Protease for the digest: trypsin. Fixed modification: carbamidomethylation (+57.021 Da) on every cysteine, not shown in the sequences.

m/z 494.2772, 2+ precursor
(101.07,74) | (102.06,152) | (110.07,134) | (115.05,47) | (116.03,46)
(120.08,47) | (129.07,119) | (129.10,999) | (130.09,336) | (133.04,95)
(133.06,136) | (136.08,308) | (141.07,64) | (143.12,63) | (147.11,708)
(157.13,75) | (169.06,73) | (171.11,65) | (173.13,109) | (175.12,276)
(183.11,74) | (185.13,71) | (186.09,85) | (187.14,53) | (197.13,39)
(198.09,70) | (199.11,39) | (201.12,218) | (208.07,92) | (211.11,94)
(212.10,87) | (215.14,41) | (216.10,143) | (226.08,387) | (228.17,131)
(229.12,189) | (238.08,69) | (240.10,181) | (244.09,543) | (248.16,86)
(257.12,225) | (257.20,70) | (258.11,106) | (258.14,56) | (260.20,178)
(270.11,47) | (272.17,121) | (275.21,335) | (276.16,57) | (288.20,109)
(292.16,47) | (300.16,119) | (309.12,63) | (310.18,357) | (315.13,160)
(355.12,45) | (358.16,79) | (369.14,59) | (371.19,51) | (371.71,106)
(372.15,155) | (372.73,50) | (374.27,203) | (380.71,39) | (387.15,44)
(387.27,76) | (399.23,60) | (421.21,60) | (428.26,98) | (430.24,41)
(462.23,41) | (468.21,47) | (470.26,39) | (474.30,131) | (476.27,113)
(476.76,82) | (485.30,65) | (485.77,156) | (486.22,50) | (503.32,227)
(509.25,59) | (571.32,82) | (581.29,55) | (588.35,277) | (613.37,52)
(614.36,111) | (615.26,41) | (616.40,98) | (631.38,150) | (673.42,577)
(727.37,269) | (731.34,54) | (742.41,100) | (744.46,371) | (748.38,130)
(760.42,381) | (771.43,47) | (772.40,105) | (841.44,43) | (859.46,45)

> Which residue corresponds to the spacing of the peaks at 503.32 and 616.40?
The step is 113.08; leucine or isoleucine (L/I) has residue mass 113.08 and matches it.

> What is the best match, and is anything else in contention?
(fo)-SQAGIEVKK, fairly high, 85%; or anything else, very low, 15%

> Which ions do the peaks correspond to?
147.11 y1 | 275.21 y2 | 374.27 y3 | 503.32 y4 | 616.40 y5 | 673.42 y6 | 744.46 y7 | 372.73 y7^2 | 116.03 b1 | 244.09 b2 | 315.13 b3 | 372.15 b4 | 841.44 b8 | 129.10 y1-18 | 130.09 y1-17 | 257.20 y2-18 | 226.08 b2-18 | 355.12 b4-17 | 468.21 b5-17 | 216.10 a2 | 485.77 precursor-17^2 | 257.12 int. QAG | 300.16 int. GIE | 371.19 int. AGIE | 399.23 int. GIEV | 101.07 immonium Q | 102.06 immonium E

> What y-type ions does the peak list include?
y1, y2, y3, y4, y5, y6 and y7.